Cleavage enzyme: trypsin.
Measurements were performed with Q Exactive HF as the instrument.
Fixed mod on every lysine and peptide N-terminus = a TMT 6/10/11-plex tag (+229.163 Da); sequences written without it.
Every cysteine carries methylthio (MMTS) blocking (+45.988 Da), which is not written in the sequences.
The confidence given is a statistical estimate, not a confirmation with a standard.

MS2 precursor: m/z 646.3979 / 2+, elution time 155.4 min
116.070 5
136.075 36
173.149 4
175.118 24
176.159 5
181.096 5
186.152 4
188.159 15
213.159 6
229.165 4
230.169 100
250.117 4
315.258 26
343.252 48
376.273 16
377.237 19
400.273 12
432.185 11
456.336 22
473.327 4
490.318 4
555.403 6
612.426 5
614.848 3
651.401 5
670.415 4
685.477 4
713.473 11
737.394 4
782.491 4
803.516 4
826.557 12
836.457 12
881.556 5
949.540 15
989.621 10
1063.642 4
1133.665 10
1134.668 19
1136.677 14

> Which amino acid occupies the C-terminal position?
Arginine, i.e. R.

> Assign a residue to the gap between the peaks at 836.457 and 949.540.
With a residue mass of 113.084, leucine or isoleucine (L/I) matches the gap of 113.083.

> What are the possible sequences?
LLVGTLYQR (high, 99%)

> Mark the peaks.
136.08  Imm-Y
175.12  y_1+
213.16  int(LV)
230.17  tag ion
315.26  a_1+
343.25  b_1+
456.34  b_2+
555.40  b_3+
612.43  b_4+
685.48  a_5+
713.47  b_5+
737.39  y_6+
826.56  b_6+
836.46  y_7+
949.54  y_8+
989.62  b_7+

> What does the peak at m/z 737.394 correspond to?
m/z 737.394 is identified as y_6+, representing the last 6 residues (GTLYQR), charge 1+.

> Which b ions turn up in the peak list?
b1, b2, b3, b4, b5, b6 and b7.

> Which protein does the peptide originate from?
Serum paraoxonase/arylesterase 2 (Pon2, Q6AXM8, Rattus norvegicus), residues 340 to 348.

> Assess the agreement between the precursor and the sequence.
Theory gives m/z 646.4004; the error is then -3.9 ppm.